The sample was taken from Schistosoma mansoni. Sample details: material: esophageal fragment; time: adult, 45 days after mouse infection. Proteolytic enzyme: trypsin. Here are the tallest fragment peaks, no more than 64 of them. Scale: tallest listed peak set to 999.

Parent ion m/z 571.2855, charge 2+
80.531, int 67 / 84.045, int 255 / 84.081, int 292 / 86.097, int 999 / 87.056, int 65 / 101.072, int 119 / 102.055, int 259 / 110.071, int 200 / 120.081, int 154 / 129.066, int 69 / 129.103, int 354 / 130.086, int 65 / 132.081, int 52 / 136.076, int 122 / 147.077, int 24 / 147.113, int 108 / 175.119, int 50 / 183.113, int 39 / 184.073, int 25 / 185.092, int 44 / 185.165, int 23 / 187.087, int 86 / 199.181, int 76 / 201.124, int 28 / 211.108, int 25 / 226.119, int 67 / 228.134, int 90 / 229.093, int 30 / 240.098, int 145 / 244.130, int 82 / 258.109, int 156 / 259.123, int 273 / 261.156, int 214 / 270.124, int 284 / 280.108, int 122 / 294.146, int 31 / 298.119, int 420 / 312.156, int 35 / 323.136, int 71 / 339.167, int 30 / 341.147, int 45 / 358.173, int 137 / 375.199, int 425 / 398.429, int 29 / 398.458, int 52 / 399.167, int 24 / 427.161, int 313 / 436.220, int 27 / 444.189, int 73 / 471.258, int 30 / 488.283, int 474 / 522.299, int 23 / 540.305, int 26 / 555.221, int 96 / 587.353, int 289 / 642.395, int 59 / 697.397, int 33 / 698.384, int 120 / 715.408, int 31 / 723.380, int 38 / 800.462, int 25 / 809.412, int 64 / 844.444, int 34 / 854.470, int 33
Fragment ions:
147.113	y1 +K
261.156	y2 +N
375.199	y3 +N
488.283	y4 +I
587.353	y5 +V
715.408	y6 +Q
298.119	b2 +[Gln->pyro-Glu]-QW
427.161	b3 +E
555.221	b4 +Q
129.103	y1-H2O
130.086	y1-NH3
244.130	y2-NH3
358.173	y3-NH3
471.258	y4-NH3
698.384	y6-NH3
280.108	b2-H2O
84.045	a1
270.124	a2
399.167	a3
228.134	internal QV
229.093	internal NN
240.098	internal EQ-H2O
258.109	internal EQ
444.189	internal WEQ
84.081	imm(K-NH3)
86.097	imm(L/I)
87.056	imm(N)
101.072	imm(Q)
102.055	imm(E)
Shortlist: {"[Gln->pyro-Glu]-QWEQVINNK": 0.99}
Modifications: cyclisation to pyroglutamate on the N-terminus
Monoisotopic mass: 1140.5564 Da
Mass error: +0.1 ppm
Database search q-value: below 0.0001
Order not fixed by the main ion series: Q1-W2